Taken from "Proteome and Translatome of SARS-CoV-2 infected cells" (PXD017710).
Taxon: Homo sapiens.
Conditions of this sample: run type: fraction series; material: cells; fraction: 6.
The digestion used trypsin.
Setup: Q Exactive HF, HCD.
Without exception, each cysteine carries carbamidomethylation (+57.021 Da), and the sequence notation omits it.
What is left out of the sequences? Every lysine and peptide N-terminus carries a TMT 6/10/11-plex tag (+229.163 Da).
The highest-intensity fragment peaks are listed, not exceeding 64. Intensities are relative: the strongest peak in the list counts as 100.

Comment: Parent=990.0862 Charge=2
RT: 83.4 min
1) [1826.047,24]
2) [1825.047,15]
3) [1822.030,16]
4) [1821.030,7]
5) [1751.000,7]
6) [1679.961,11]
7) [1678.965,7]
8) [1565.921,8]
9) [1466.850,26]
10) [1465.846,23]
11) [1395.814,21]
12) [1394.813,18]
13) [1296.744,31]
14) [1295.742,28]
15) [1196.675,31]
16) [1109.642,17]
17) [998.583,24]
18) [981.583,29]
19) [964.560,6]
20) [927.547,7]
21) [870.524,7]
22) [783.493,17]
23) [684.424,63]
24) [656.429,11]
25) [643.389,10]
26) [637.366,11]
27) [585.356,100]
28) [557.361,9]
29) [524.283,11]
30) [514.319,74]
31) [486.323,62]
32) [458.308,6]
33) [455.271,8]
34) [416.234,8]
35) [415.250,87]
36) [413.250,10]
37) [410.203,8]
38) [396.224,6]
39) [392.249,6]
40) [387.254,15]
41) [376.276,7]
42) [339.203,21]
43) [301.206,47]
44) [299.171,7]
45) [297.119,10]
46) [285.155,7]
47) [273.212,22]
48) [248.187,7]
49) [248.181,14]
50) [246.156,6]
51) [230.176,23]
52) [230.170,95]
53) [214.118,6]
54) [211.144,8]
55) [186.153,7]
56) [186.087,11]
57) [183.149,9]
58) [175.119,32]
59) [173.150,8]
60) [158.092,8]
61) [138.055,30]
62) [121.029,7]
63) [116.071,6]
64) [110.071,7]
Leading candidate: ANVAVVSGAPLQGQLVAR
Match probability: 99%
Intensity explained: 81%; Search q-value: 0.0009; Species: Homo sapiens; Precursor neutral mass: 1978.158 Da; Residues the ladder does not order: P10-Q12, G13-Q14, L15-V16
Peak assignments:
ion	m/z
b4	585.36
whole tag	230.17
b2	415.25
b3	514.32
b5	684.42
a3	486.32
b1	301.21
y1	175.12
y12	1196.68
y13 13C	1296.74
y9	981.58
y13	1295.74
y15 13C	1466.85
b9	998.58
y15	1465.85
a1	273.21
internal PLQ	339.20
y14 13C	1395.81
y14	1394.81
y11	1109.64
b6	783.49
a2	387.25
a5	656.43
y17 13C	1679.96
internal PLQGQL	637.37
internal QG	186.09
internal PLQGQ	524.28
y6	643.39
a4	557.36
internal PL-CO	183.15
y1-NH3	158.09
internal PL	211.14
internal NVA	285.16
b8	927.55
b7	870.52
internal LQG	299.17
y17	1678.97
y4	458.31
y2	246.16
internal PLQG	396.22
y9-NH3	964.56
internal NV	214.12